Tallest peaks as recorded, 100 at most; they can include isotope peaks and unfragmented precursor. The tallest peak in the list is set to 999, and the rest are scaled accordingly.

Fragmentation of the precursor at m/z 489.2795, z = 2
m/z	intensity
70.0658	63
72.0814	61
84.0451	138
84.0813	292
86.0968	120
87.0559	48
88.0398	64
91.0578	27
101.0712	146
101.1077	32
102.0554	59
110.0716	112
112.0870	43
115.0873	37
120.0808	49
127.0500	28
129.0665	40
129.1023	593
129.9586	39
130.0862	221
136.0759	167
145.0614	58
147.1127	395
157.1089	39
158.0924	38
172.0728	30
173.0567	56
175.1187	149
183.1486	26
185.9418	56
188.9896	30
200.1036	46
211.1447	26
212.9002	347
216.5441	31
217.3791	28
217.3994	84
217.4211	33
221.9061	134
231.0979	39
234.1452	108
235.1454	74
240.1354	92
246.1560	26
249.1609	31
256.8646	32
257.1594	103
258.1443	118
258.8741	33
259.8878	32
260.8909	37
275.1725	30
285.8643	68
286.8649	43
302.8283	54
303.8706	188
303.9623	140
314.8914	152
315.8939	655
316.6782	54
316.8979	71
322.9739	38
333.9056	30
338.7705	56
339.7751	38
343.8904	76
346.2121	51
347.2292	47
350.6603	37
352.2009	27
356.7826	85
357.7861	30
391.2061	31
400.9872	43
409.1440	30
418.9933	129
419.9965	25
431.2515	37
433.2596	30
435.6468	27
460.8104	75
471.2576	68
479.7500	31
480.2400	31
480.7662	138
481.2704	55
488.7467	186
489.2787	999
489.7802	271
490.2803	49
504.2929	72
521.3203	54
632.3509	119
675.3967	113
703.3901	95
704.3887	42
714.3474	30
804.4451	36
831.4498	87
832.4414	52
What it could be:
1. RLYAQAQK, probability 99%
Mods: none | Formula: C43H72N14O12 | Theoretical neutral mass: 976.5454 Da | From protein: Tight junction protein ZO-3 (Tjp3, Q9QXY1) | Species: Mus musculus | Residues the ladder does not order: R1-Y3
Assigned peaks:
| m/z | ion |
|---|---|
| 489.2787 | p 2+ |
| 129.1023 | y1-H2O |
| 147.1127 | y1 |
| 84.0813 | immonium K-NH3 |
| 489.7802 | p 2+ M+1 |
| 130.0862 | y1-NH3 |
| 136.0759 | immonium Y |
| 101.0712 | immonium Q |
| 84.0451 | immonium Q-NH3 |
| 480.7662 | p-NH3 2+ |
| 86.0968 | immonium L/I |
| 632.3509 | b5 |
| 258.1443 | y2-NH3 |
| 675.3967 | a6 |
| 257.1594 | y2-H2O |
| 703.3901 | b6 |
| 831.4498 | b7 |
| 504.2929 | b4 |
| 481.2704 | p-NH3 2+ M+1 |
| 316.6782 | b5 2+ |
| 346.2121 | y3 |
| 490.2803 | p 2+ M+2 |
| 112.0870 | immonium R-NH3 |
| 704.3887 | b6 M+1 |
| 101.1077 | immonium K |
| 275.1725 | y2 |
| 433.2596 | b3 |
| 352.2009 | b6 2+ |

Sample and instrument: The biological source of the sample is Mus musculus. Digested with trypsin. The method of fragmentation was HCD.